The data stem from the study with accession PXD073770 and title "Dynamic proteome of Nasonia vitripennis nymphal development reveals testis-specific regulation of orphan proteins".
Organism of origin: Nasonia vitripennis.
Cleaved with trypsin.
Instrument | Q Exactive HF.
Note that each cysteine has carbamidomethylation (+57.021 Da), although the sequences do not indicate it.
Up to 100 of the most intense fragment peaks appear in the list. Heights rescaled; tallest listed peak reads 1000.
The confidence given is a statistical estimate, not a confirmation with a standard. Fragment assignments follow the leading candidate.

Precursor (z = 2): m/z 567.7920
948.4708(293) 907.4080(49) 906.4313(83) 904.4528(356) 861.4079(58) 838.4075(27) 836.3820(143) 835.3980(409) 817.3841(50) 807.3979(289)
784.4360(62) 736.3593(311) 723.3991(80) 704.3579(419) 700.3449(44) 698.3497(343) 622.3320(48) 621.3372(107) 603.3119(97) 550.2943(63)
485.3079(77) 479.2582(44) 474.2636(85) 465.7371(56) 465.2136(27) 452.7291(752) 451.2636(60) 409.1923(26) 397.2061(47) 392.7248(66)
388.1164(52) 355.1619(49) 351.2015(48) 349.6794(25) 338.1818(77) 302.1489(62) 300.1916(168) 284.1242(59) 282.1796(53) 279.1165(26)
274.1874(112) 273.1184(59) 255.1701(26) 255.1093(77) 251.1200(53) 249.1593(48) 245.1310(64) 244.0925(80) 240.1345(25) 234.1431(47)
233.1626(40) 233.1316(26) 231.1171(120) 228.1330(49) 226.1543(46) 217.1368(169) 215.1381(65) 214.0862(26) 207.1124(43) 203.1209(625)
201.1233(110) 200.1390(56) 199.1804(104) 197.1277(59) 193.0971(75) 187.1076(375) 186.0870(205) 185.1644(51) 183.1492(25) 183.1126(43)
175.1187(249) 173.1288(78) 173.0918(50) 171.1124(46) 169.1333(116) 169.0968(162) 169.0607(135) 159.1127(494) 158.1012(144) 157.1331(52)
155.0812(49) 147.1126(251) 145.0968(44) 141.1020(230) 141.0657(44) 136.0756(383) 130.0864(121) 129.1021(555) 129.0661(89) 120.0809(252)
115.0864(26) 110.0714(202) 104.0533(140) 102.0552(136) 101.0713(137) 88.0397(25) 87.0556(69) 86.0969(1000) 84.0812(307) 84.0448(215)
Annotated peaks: immonium E-18 at 84.0448, immonium L/I at 86.0969, immonium E at 102.0552, immonium M at 104.0533, a2 at 159.1127, b2-18 at 169.0968, y1 at 175.1187, b2 at 187.1076, y2 at 274.1874, b3-18 at 282.1796, b3 at 300.1916, y8-18^2+ at 465.7371, y4 at 474.2636, y5 at 603.3119, y6 at 704.3579, y7-18 at 817.3841, y7 at 835.3980, b8 at 861.4079
ID: SVIMTEAEVR
P(correct): 0.90
Calculated mass: 1133.5751 Da
Error: -4.9 ppm
Cleavages seen: 7 of 9
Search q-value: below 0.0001
From protein: Serine/threonine-protein phosphatase (100120879, A0A7M7QI23)
Residues: 57-66